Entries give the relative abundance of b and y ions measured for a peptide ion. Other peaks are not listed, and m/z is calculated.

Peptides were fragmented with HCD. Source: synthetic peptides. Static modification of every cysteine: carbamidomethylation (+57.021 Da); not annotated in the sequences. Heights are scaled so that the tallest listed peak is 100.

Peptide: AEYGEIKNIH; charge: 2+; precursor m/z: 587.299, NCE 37
156.077:100% "y1+"
201.087:60% "b2+"
269.161:16% "y2+"
312.695:5% "y5++"
364.150:3% "b3+"
377.216:2% "y6++"
383.204:27% "y3+"
405.727:22% "y7++"
421.172:3% "b4+"
487.259:21% "y8++"
511.299:36% "y4+"
550.214:6% "b5+"
551.780:1% "y9++"
624.383:25% "y5+"
663.298:2% "b6+"
753.425:6% "y6+"
810.447:30% "y7+"
905.436:7% "b8+"
973.510:16% "y8+"
1018.520:2% "b9+"

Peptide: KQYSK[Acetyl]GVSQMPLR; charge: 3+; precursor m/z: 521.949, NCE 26
175.119:6% "y1+"
193.132:11% "y3++"
257.161:1% "b2+"
258.652:3% "y4++"
322.681:3% "y5++"
339.184:3% "b5++"
366.197:13% "y6++"
367.695:18% "b6++"
385.256:64% "y3+"
415.731:1% "y7++"
417.229:10% "b7++"
420.224:9% "b3+"
460.745:18% "b8++"
507.256:4% "b4+"
516.296:64% "y4+"
524.775:5% "b9++"
529.295:1% "y9++"
590.295:7% "b10++"
644.355:46% "y5+"
654.342:1% "y11++"
677.362:18% "b5+"
718.372:1% "y12++"
731.387:100% "y6+"
734.383:63% "b6+"
830.455:6% "y7+"
833.452:38% "b7+"
887.477:15% "y8+"
920.484:6% "b8+"
1048.542:11% "b9+"
1179.583:2% "b10+"

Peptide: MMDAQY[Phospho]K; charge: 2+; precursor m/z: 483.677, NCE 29
147.113:2% "y1+"
263.088:11% "b2+"
378.115:7% "b3+"
390.142:20% "y2+"
418.156:5% "y6++"
518.201:8% "y3+"
589.238:35% "y4+"
704.265:100% "y5+"
835.306:54% "y6+"

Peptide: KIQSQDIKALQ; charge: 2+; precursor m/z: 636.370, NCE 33
147.076:100% "y1+"
242.186:21% "b2+"
260.160:48% "y2+"
331.198:8% "y3+"
370.245:18% "b3+"
457.277:4% "b4+"
459.293:31% "y4+"
471.274:4% "b8++"
506.793:70% "b9++"
515.780:3% "y9++"
563.335:34% "b10++"
572.377:18% "y5+"
585.336:6% "b5+"
687.404:10% "y6+"
700.362:32% "b6+"
813.446:38% "b7+"
815.462:4% "y7+"
902.494:18% "y8+"
941.541:14% "b8+"
1012.579:17% "b9+"
1030.553:15% "y9+"
1125.663:11% "b10+"
1143.637:8% "y10+"

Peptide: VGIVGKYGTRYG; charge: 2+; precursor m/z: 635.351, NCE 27
157.097:2% "b2+"
270.181:44% "b3+"
369.250:13% "b4+"
395.204:2% "y3+"
422.719:4% "y7++"
426.271:5% "b5+"
451.230:11% "y8++"
496.251:4% "y4+"
500.764:49% "y9++"
516.303:12% "b10++"
553.273:29% "y5+"
554.366:7% "b6+"
557.306:16% "y10++"
585.817:34% "y11++"
716.336:57% "y6+"
717.429:9% "b7+"
844.431:20% "y7+"
901.453:100% "y8+"
1000.521:33% "y9+"
1170.627:2% "y11+"

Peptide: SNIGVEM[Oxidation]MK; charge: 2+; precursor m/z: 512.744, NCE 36
147.113:6% "y1+"
202.082:100% "b2+"
278.153:12% "y2+"
315.166:3% "b3+"
372.188:2% "b4+"
425.189:14% "y3+"
554.231:17% "y4+"
653.300:10% "y5+"
710.321:43% "y6+"
823.405:8% "y7+"

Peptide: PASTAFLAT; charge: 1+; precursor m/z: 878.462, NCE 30
169.097:33% "b2+"
256.129:57% "b3+"
357.177:22% "b4+"
428.214:66% "b5+"
575.282:100% "b6+"
688.366:35% "b7+"
759.404:17% "b8+"

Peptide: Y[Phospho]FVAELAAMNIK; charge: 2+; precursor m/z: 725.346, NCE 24
147.113:10% "y1+"
374.240:7% "y3+"
391.105:62% "b2+"
490.174:53% "b3+"
505.280:8% "y4+"
561.211:10% "b4+"
576.317:28% "y5+"
647.354:49% "y6+"
690.253:20% "b5+"
760.439:49% "y7+"
803.338:8% "b6+"
889.481:54% "y8+"
960.518:100% "y9+"
1059.587:37% "y10+"

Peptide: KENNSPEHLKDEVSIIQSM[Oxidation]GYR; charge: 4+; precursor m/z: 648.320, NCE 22
315.139:7% "y5++"
379.169:20% "y6++"
395.204:13% "y3+"
435.711:27% "y7++"
536.594:7% "b14+++"
542.239:13% "y4+"
574.288:40% "b15+++"
611.983:47% "b16+++"
629.271:67% "y5+"
654.669:47% "b17+++"
683.680:7% "b18+++"
757.330:80% "y6+"
760.871:13% "b13++"
804.387:33% "b14++"
860.929:100% "b15++"
870.414:20% "y7+"
917.471:27% "b16++"
981.500:7% "b17++"

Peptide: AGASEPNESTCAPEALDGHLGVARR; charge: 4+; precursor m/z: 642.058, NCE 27
129.066:2% "b2+"
175.119:2% "y1+"
200.103:2% "b3+"
287.135:2% "b4+"
416.178:10% "b5+"
433.259:10% "y8++"
464.257:31% "y13+++"
487.936:3% "y14+++"
490.773:3% "y9++"
541.279:1% "y15+++"
547.315:4% "y10++"
582.833:12% "y11++"
627.273:1% "b7+"
647.355:8% "y12++"
695.881:100% "y13++"
717.352:21% "y20+++"
731.400:16% "y14++"
756.316:4% "b8+"
811.415:13% "y15++"
843.348:2% "b9+"
861.939:5% "y16++"
865.511:3% "y8+"
905.455:5% "y17++"
944.396:2% "b10+"
969.976:2% "y18++"
1104.426:2% "b11+"
1175.463:3% "b12+"